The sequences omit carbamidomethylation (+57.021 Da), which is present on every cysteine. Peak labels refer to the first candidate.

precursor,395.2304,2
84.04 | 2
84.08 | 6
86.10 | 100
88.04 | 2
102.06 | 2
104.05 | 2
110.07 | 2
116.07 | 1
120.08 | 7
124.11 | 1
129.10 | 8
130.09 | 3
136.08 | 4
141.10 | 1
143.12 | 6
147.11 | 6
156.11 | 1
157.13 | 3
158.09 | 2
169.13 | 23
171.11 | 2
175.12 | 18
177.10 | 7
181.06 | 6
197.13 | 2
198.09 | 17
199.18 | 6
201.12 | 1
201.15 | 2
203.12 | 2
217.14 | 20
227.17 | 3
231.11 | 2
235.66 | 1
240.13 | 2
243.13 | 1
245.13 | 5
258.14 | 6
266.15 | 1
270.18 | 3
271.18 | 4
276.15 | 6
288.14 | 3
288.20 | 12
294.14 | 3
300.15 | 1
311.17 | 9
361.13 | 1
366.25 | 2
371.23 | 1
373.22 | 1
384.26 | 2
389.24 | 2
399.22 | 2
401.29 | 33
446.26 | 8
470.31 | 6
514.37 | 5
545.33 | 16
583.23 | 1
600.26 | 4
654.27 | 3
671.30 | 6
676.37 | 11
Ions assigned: y(1) at 147.11; y(2) at 276.15; y(3) at 389.24; y(4) at 446.26; y(5) at 545.33; y(6) at 676.37; b(2) at 245.13; y(1)-H2O at 129.10; y(1)-NH3 at 130.09; y(2)-H2O at 258.14; y(3)-H2O at 371.23; a(2) at 217.14; internal-GL-CO at 143.12; internal-GL at 171.11; internal-MV-CO at 203.12; internal-MV at 231.11; internal-LE at 243.13; internal-VGL at 270.18; internal-MVG at 288.14; internal-GLE at 300.15; internal-VGLE at 399.22; immonium E-H2O at 84.04; immonium K-NH3 at 84.08; immonium L/I at 86.10; immonium E at 102.06; immonium M at 104.05
Proposed sequence: IMVGLEK
P(correct): 99%
Alternative assignments: none in contention
Modifications: none
Molecular formula: C35H64N8O10S
Bonds covered: 6 of 6
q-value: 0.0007
Protein: AAA+ ATPase domain-containing protein (PHATRDRAFT_17504, B7FPI1)
Location: 435-441
Neutral mass: 788.446 Da
Stretches of unproven order: none

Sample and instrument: The analysed material came from Phaeodactylum tricornutum. The sample: material: cells. The proteins were cleaved with trypsin. Measurements were performed with Q Exactive Plus as the instrument.